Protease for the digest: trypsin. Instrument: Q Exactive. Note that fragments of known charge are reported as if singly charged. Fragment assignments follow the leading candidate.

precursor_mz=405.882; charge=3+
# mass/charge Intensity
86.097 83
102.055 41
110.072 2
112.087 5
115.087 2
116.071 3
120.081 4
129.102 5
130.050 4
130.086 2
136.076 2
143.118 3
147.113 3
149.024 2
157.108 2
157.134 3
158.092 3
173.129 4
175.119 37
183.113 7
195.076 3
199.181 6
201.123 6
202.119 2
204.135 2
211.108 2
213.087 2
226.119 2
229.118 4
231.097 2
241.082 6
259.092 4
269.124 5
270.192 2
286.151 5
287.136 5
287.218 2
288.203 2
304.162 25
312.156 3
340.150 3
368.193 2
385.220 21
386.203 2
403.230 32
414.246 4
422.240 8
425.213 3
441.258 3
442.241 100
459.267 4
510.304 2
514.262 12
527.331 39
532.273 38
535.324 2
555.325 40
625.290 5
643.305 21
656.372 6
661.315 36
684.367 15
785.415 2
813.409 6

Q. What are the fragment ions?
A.
mz,ion
442.241,b4
86.097,immonium L/I
102.055,immonium E
555.325,b5
527.331,a5
532.273,y4
175.119,y1
661.315,y5
403.230,y3
304.162,y2
643.305,y5-H2O
385.220,b3
684.367,b6
514.262,y4-H2O
241.082,internal EE-H2O
813.409,b7
656.372,a6
201.123,internal LD-CO
287.136,y2-NH3
286.151,y2-H2O
112.087,immonium R-NH3
414.246,a4
259.092,internal EE
229.118,internal LD
158.092,y1-NH3
425.213,b4-NH3
386.203,y3-NH3
157.108,y1-H2O
368.193,b3-NH3
231.097,internal EE-CO
785.415,a7
270.192,b2
202.119,y3^2

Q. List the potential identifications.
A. RLDGIEEVER
Assignment confidence: secure

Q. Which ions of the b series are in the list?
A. b2, b3, b4, b5, b6 and b7.